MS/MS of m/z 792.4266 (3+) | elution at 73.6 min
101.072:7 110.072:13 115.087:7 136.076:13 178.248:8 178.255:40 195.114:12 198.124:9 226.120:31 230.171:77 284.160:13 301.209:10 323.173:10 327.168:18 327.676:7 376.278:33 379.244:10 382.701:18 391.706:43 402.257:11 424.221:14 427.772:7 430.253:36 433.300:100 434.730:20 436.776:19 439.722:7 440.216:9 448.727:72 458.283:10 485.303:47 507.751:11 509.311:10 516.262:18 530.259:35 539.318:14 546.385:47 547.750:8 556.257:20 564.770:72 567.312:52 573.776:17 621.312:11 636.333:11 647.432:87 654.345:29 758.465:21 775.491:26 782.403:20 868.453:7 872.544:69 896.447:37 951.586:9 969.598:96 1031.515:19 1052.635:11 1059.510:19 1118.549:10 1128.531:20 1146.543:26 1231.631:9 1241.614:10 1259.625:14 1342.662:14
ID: (+229.16)-AEHSQNYSLM(+15.99)PPQTIGK(+229.16) (confidence 99%)
Elemental formula: C98[13C]8H169N25[15N]2O32S
Theoretical neutral mass: 2374.2357 Da
Error: +9.4 ppm
Intensity explained: 90%
Bonds covered: 16 of 16
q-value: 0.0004
Taxon: Desulfitobacterium hafniense
Ions assigned:
immonium Q 101.072
immonium H 110.072
immonium Y 136.076
internal-PP 195.114
internal-PQ-CO 198.124
internal-PQ 226.120
whole tag 230.171
b3++ 284.160
b1 301.209
internal-PPQ 323.173
internal-PQT 327.168
b4++ 327.676
y1 376.278
y5-H2O++ 379.244
b5-H2O++ 382.701
b5++ 391.706
a2 402.257
internal-PPQT 424.221
y6-H2O++ 427.772
b2 430.253
y2 433.300
y6++ 436.776
b6-H2O++ 439.722
b6-NH3++ 440.216
b6++ 448.727
y7++ 485.303
b7++ 530.259
a3 539.318
y3 546.385
b8-H2O++ 564.770
b3 567.312
b8++ 573.776
b9-H2O++ 621.312
b4-H2O 636.333
y4 647.432
b4 654.345
y5-NH3 758.465
y5 775.491
b5 782.403
a6 868.453
y6 872.544
b6 896.447
y7-H2O 951.586
y7 969.598
a7 1031.515
y8-CH4SO 1052.635
b7 1059.510
a8 1118.549
b8-H2O 1128.531
b8 1146.543
a9 1231.631
b9-H2O 1241.614
b9 1259.625
b10-CH4SO 1342.662

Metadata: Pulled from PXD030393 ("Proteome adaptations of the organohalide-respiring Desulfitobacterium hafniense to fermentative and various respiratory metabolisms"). The sample was obtained from Desulfitobacterium hafniense DCB-2. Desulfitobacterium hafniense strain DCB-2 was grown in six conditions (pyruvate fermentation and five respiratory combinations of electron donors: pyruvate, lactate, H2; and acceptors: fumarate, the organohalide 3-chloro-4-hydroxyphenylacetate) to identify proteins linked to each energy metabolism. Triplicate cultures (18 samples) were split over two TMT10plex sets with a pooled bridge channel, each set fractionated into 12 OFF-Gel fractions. Sample conditions: strain: DCB-2; material: cells; extract: OFF-Gel peptide fraction; fraction: 09. Protein digestion was performed with trypsin. Fragmentation was carried out by HCD, with Orbitrap Fusion Lumos as the instrument.